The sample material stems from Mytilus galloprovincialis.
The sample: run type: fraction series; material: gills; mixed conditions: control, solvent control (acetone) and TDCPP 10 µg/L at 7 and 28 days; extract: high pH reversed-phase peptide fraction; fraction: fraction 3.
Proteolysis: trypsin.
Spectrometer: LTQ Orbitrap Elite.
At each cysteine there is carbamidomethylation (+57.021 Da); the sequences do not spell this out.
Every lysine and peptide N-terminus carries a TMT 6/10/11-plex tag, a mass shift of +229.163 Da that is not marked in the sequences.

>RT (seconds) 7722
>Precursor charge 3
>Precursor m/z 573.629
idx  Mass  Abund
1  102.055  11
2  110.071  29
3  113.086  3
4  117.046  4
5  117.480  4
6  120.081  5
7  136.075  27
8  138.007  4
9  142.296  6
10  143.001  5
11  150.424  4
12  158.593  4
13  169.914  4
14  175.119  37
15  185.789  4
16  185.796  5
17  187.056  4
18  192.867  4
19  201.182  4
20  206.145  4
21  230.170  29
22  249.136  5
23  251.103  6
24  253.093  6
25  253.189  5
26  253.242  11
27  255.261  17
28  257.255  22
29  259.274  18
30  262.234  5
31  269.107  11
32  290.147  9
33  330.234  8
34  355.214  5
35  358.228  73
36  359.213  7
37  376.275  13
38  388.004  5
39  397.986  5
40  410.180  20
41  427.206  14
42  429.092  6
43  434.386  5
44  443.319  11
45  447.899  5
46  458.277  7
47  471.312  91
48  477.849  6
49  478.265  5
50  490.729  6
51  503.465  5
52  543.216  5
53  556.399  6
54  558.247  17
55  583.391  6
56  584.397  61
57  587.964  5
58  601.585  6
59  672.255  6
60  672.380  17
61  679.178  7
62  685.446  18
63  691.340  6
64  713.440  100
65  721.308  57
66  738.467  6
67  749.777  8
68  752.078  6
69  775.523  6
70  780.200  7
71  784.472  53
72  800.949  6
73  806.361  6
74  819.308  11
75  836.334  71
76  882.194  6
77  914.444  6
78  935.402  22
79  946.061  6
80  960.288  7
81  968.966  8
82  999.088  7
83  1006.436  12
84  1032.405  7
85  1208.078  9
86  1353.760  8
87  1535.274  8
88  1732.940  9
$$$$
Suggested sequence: QILEAVDYMHDR, confident, 99%
Molecular formula: C72[13C]4H120N19[15N]O23S
Theoretical neutral mass: 1717.8660 Da
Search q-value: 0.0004
Protein match: Calcium/calmodulin-dependent protein kinase I (MGAL_10B047598, A0A8B6FF29)
Position in protein: 130-141
Species: Mytilus galloprovincialis
Neutral mass: 1717.865 Da
Order not shown by the fragments: none
Peaks accounted for:
102.055  immonium E
110.071  immonium H
136.075  immonium Y
175.119  y1
230.170  tag ion
253.093  int. HD
269.107  int. MH
290.147  y2
330.234  a1
358.228  b1
410.180  y3-NH3
427.206  y3
443.319  a2
471.312  b2
556.399  a3
558.247  y4
584.397  b3
685.446  a4
713.440  b4
721.308  y5
784.472  b5
819.308  y6-NH3
836.334  y6
935.402  y7
1006.436  y8